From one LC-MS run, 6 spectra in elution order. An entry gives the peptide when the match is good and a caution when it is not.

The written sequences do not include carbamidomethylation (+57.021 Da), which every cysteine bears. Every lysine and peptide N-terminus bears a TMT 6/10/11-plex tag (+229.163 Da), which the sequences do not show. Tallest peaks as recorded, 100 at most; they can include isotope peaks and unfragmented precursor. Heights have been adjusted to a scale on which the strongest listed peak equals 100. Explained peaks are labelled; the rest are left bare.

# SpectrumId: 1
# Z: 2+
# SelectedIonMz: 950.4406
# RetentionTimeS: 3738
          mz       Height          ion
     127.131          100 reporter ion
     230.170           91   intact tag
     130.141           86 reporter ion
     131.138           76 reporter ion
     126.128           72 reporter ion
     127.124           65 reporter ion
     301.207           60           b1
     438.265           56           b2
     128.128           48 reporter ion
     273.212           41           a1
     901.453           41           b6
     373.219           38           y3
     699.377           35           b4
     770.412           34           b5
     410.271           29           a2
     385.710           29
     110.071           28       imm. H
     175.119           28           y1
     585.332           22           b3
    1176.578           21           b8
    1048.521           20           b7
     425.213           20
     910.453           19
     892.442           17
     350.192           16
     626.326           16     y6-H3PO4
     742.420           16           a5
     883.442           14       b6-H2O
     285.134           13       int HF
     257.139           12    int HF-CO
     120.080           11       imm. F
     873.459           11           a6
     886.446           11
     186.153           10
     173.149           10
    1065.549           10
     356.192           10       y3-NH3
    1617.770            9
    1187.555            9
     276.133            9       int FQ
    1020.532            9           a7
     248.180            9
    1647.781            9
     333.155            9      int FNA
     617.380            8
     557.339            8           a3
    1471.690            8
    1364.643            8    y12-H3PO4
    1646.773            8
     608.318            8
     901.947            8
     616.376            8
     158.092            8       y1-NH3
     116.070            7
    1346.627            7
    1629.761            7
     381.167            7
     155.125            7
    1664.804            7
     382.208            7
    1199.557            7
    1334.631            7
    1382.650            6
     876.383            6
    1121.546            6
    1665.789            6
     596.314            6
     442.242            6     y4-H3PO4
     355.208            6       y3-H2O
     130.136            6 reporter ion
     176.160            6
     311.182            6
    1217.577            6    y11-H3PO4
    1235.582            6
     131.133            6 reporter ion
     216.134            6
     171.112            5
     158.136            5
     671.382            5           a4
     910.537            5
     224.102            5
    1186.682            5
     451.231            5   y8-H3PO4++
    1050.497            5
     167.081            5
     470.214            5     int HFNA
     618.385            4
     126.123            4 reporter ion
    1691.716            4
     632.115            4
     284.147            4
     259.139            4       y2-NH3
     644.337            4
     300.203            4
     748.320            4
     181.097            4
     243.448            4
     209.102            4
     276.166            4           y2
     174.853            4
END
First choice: AHFNAMFQPSS[Phospho]PTR
Posterior probability: 0.95
Other possibilities: none
Matched intensity: 74%
Taxon: Homo sapiens

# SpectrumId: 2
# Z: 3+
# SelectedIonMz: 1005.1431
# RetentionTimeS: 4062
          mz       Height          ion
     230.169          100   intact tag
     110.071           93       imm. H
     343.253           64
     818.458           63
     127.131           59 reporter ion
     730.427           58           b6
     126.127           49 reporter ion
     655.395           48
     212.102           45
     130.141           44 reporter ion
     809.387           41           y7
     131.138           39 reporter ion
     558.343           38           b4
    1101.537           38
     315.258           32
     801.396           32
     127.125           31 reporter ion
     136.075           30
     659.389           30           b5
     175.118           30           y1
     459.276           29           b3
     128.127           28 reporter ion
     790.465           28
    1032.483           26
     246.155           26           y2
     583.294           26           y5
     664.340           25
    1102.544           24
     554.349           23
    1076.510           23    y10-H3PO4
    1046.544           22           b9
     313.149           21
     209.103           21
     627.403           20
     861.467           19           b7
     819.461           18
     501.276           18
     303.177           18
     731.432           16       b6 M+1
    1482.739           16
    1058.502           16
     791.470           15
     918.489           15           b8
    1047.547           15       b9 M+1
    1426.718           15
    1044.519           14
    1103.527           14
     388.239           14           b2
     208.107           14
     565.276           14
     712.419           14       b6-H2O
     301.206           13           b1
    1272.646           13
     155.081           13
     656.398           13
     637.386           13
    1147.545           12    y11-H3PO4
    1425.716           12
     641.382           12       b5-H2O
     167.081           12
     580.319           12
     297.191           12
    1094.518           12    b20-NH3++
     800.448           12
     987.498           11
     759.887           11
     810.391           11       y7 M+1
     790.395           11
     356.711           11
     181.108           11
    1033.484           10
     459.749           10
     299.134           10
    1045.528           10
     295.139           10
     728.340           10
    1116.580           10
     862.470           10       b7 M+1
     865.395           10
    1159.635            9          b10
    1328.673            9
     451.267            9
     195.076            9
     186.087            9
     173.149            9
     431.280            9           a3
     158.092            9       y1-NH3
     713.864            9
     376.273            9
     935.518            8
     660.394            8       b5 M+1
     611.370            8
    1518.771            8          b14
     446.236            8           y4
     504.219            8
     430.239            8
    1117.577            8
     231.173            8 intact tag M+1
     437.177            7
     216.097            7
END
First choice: ASAVTAMGQLSSQGLHAPTS[Phospho]PEHAEAR
Posterior probability: 0.85
Other possibilities: none
Matched intensity: 48%
Taxon: Homo sapiens

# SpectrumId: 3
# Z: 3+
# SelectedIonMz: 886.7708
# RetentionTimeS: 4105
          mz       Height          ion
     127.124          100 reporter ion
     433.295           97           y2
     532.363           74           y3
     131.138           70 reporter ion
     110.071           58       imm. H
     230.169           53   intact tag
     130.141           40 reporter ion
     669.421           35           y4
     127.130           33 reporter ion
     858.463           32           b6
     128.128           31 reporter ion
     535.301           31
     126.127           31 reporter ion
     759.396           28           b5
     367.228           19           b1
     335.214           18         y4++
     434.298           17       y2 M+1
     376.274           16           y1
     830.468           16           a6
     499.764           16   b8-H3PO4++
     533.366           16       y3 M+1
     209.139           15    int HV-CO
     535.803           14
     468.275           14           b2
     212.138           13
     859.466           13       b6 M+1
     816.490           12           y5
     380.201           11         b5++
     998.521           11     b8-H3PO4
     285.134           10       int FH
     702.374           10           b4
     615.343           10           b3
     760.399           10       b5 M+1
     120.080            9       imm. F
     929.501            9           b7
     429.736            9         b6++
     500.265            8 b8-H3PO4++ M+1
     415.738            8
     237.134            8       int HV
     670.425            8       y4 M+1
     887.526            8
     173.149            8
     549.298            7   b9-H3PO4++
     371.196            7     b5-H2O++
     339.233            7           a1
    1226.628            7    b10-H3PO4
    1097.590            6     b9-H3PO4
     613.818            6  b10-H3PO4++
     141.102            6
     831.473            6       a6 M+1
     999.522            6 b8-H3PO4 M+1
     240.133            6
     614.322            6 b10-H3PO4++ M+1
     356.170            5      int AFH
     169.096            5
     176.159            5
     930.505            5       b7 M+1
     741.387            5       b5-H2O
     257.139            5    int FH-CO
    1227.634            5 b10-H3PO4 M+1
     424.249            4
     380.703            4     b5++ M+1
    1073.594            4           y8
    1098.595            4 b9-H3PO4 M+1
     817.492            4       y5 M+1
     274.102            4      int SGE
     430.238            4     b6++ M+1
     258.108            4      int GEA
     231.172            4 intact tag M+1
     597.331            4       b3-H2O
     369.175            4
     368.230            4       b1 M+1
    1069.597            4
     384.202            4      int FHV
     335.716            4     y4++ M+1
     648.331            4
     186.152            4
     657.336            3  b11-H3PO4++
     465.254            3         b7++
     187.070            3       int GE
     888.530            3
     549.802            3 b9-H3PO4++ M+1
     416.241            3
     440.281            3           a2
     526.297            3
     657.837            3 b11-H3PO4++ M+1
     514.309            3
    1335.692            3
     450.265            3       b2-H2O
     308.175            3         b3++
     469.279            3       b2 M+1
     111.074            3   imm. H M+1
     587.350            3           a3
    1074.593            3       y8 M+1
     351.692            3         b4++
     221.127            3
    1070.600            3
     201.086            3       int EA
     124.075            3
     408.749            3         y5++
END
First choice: HTFSGVAS[Phospho]VESSSGEAFHVGK
Posterior probability: 0.99
Other possibilities: none
Matched intensity: 89%
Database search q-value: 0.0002
Taxon: Bos taurus

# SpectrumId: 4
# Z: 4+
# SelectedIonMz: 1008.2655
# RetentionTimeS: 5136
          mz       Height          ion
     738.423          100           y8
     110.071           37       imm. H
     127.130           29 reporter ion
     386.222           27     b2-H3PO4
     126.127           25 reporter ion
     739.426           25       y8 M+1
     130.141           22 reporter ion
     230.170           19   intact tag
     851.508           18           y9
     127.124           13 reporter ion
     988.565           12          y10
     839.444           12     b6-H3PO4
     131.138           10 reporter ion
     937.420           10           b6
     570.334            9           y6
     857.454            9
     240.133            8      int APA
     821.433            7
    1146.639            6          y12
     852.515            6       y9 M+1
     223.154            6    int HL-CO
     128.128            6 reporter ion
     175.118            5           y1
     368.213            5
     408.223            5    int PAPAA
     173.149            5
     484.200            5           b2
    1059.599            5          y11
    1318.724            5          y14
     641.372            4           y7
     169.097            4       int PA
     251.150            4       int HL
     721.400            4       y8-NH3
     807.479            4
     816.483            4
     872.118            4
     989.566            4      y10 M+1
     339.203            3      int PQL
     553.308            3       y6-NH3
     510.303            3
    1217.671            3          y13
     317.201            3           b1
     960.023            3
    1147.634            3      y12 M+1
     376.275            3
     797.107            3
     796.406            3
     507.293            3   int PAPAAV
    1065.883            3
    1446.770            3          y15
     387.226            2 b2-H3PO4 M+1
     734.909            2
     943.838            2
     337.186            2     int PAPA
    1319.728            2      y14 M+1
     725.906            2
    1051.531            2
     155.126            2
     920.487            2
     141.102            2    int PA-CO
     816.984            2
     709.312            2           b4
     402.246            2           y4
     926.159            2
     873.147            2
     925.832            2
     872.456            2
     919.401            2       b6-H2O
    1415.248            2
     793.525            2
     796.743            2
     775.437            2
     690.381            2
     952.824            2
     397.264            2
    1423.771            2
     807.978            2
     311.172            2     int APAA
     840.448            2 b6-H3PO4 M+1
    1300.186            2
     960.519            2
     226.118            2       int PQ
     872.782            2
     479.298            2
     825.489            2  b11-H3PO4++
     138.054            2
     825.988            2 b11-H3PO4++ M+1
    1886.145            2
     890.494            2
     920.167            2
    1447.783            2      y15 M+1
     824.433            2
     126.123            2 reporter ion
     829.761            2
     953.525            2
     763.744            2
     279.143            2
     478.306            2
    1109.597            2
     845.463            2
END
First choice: SS[Phospho]PQLDPLRKSPT[Phospho]MEQAVQTASAHLPAPAAVGR
Posterior probability: 0.55
Other possibilities: SS[Phospho]PQLDPLRKS[Phospho]PTMEQAVQTASAHLPAPAAVGR [0.40]
Too few site-determining ions to place the modification firmly.
Taxon: Homo sapiens

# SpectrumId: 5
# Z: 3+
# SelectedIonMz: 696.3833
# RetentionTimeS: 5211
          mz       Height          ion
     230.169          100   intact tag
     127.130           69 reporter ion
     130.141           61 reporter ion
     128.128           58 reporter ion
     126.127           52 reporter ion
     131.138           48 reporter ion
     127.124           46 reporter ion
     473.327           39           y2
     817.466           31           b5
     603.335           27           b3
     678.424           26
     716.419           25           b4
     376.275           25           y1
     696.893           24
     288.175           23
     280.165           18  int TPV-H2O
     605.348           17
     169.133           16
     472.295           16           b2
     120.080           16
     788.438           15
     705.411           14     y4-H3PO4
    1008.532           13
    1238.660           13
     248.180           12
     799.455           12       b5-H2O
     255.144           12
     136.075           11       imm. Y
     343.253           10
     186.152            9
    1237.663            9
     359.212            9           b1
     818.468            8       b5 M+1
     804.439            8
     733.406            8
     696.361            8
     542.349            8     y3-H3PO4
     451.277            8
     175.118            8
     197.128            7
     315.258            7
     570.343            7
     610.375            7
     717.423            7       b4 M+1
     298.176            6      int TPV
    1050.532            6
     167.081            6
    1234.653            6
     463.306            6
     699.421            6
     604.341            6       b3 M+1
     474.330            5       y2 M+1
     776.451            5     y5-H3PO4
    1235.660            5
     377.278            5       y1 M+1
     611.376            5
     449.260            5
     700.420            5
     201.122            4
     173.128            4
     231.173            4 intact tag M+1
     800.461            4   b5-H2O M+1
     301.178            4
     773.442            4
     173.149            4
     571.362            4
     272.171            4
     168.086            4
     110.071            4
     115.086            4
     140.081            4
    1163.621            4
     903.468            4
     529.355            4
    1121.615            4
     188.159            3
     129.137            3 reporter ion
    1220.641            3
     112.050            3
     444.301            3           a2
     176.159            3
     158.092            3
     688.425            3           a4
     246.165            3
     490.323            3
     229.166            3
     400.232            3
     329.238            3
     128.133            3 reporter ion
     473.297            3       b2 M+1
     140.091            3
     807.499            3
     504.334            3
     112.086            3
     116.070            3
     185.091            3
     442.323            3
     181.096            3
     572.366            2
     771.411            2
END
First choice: EIMLTPVTVAYS[Phospho]PK
Posterior probability: 0.99
Other possibilities: none
Matched intensity: 62%
Taxon: Homo sapiens

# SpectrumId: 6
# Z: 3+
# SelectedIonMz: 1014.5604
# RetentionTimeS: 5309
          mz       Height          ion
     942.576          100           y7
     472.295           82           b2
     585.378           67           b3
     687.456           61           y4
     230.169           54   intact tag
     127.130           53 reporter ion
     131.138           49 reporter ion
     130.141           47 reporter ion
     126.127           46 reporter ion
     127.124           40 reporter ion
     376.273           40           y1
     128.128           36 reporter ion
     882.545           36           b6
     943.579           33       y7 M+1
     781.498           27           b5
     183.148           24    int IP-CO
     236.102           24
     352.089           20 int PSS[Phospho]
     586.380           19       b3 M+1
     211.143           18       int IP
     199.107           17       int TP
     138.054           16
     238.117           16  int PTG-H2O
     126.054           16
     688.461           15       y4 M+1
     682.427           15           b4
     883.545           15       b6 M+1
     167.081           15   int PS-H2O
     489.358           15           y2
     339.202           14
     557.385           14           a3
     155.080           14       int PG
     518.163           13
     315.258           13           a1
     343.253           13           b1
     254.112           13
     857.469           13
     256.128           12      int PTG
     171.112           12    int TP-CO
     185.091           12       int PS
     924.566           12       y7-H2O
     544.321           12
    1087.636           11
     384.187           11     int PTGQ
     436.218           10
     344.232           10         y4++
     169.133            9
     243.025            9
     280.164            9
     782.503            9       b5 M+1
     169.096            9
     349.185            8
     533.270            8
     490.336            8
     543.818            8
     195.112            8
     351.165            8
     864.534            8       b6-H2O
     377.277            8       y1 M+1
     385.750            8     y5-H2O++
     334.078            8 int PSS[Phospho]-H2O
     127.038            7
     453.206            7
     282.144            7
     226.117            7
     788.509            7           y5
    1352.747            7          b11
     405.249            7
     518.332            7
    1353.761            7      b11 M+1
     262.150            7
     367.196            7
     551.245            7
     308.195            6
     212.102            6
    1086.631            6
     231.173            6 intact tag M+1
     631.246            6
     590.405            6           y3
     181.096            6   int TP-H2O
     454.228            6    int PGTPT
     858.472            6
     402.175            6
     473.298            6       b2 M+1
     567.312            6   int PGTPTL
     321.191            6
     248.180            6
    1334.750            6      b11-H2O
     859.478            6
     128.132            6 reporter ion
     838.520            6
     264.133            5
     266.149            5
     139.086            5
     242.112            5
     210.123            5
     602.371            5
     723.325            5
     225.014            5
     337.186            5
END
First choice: IEIPVTPTGQSVPSS[Phospho]PSIPGTPTLK
Posterior probability: 0.55
Other possibilities: IEIPVTPTGQSVPSSPS[Phospho]IPGTPTLK [0.20]; IEIPVTPTGQSVPS[Phospho]SPSIPGTPTLK [0.15]; IEIPVTPT[Phospho]GQSVPSSPSIPGTPTLK [0.05]
Too few site-determining ions to place the modification firmly.
Taxon: Homo sapiens

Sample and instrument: The sample is from Homo sapiens. Protein cleavage by trypsin. The mass spectrometer was Q Exactive.